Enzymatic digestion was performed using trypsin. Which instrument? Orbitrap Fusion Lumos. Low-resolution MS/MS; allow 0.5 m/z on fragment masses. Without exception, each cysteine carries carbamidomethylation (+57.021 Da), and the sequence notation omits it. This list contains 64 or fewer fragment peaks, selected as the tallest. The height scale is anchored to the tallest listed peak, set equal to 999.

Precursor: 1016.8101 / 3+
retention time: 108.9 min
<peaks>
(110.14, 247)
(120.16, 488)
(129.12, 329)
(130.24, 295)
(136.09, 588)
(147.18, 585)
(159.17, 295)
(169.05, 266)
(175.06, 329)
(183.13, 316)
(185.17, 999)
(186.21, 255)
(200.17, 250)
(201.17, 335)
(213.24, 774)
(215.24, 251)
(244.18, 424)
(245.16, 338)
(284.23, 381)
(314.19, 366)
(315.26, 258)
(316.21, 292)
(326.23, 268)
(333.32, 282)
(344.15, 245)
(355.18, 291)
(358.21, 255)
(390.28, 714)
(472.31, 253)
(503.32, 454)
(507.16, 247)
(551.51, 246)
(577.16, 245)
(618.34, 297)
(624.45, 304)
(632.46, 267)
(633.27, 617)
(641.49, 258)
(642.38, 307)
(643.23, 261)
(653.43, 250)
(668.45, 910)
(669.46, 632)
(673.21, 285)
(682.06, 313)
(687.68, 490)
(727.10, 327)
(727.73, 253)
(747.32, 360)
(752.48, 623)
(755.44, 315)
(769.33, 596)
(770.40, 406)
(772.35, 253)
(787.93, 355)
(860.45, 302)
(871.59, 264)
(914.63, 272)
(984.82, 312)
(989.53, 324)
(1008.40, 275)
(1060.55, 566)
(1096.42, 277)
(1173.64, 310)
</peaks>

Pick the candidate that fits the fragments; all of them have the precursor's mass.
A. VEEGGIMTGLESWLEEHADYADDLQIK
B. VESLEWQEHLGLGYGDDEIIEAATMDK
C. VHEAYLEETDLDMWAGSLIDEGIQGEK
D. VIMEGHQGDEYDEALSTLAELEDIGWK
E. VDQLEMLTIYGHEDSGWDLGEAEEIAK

D fits best.

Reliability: 0.99
Matched peaks: 110.14 imm H; 129.12 y(1)-H2O; 136.09 imm Y; 147.18 y(1); 159.17 imm W; 185.17 a(2); 213.24 b(2); 316.21 a(3) or y(2)-NH3; 326.23 b(3)-H2O; 333.32 y(2); 344.15 b(3); 390.28 y(3); 503.32 y(4); 618.34 y(5); 747.32 y(6); 752.48 b(13)^2; 787.93 b(14)^2; 860.45 y(7); 989.53 y(8); 1060.55 y(9); 1096.42 b(10); 1173.64 y(10)